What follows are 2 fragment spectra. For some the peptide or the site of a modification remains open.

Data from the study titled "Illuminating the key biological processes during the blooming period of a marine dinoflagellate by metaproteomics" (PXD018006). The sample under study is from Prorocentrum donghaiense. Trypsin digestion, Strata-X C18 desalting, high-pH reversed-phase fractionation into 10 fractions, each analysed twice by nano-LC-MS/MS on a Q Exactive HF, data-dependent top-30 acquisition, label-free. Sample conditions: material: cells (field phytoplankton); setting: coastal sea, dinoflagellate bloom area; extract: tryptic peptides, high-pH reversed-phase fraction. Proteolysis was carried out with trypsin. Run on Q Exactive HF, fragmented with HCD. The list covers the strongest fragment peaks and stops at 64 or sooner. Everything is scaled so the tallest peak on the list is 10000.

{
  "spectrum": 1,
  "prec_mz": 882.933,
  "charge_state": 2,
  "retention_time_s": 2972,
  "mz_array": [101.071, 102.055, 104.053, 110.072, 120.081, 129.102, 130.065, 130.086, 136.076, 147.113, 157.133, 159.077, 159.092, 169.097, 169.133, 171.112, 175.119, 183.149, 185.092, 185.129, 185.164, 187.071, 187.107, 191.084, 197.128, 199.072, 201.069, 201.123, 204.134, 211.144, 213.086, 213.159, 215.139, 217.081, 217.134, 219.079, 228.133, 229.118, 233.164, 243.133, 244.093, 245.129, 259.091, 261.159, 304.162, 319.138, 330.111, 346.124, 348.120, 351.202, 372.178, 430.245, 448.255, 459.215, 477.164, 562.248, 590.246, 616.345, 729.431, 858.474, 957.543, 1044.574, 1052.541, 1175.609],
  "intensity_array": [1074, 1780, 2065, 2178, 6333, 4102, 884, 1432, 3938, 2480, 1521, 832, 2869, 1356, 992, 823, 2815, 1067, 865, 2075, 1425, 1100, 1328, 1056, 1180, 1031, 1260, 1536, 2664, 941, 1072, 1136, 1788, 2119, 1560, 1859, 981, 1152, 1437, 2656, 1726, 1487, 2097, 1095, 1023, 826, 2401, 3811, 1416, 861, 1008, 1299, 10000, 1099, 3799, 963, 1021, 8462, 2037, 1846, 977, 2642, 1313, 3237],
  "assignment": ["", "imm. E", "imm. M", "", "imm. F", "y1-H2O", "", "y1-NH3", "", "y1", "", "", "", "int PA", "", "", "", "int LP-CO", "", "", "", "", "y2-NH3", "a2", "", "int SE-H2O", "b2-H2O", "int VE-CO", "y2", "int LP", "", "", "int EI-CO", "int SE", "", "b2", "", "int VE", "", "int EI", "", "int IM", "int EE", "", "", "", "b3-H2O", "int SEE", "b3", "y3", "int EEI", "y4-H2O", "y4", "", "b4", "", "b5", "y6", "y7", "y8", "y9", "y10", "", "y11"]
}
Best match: MSEEIMSVELPAPFGK
Posterior probability: 75%
Runners-up: none of these (25%)

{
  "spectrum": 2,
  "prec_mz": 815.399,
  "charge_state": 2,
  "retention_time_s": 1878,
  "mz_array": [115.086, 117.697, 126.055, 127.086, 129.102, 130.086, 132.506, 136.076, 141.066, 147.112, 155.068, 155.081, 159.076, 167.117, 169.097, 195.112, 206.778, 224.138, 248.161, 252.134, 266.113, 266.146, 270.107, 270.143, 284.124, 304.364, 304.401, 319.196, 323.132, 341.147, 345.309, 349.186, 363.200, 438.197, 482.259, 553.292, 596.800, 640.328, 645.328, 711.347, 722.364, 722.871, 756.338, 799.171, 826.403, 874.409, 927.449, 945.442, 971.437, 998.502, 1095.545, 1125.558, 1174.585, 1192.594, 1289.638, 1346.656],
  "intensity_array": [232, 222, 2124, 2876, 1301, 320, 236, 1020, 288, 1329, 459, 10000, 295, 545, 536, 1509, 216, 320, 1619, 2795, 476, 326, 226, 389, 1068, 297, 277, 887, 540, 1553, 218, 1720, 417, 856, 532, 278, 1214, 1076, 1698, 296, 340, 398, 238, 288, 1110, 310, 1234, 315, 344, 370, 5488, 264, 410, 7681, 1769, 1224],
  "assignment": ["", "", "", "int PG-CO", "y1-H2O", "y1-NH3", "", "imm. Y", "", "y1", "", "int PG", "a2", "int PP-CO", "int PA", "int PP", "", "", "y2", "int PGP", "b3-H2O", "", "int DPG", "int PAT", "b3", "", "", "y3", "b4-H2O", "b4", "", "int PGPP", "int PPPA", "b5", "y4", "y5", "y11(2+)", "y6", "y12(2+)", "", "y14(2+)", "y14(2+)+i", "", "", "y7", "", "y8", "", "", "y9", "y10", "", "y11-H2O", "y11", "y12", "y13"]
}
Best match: ADPGPPPATWSAYATK
Posterior probability: 75%
Runners-up: none of these (25%)